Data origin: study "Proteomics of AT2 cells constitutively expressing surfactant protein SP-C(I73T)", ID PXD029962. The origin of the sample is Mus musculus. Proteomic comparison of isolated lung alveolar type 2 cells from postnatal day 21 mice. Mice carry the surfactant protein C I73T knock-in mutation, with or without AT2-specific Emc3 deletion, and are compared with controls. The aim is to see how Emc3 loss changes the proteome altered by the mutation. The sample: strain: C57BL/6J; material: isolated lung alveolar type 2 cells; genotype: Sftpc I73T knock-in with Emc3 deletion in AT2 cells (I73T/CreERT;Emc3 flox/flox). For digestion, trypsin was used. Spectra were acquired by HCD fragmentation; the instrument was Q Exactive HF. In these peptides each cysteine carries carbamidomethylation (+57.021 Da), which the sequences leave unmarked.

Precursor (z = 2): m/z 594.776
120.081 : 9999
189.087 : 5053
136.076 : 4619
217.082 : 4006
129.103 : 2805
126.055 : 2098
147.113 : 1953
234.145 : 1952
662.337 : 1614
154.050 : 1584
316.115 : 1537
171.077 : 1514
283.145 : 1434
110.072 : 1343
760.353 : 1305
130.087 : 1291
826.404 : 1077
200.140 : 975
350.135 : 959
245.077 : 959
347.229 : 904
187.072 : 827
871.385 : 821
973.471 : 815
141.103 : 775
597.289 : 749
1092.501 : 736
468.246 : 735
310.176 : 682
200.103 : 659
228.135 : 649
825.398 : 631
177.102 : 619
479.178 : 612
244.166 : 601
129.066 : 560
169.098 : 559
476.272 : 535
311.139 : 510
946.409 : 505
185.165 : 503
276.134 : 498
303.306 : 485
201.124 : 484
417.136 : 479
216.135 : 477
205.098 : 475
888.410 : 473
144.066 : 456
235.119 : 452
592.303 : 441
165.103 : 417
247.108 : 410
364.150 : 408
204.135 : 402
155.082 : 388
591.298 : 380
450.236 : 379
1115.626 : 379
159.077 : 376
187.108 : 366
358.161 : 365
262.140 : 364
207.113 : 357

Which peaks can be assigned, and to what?
- 120.081: imm(F)
- 129.103: y1-H2O
- 130.087: y1-NH3
- 136.076: imm(Y)
- 147.113: y1
- 159.077: int(AD-CO)
- 187.072: int(AD)
- 189.087: a2
- 201.124: int(IS)
- 216.135: y2-H2O
- 217.082: b2
- 234.145: y2
- 245.077: int(DE)
- 283.145: int(FY-CO)
- 311.139: int(FY)
- 316.115: int(ADE)
- 347.229: y3
- 350.135: int(YAD)
- 358.161: int(DEI)
- 364.150: b3
- 476.272: y4
- 479.178: int(YADE)
- 591.298: y5
- 662.337: y6
- 825.398: y7

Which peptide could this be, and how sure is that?
  SEFYADEISK, confident, 99%

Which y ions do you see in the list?
y1, y2, y3, y4, y5, y6 and y7.

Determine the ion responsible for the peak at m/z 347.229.
The signal at m/z 347.229 corresponds to y3, namely the last 3 residues (ISK), charge 1+.

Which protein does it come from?
Acyl-coenzyme A thioesterase 1 (Acot1, O55137), residues 329 to 338; number of other genes with the same peptide: 1.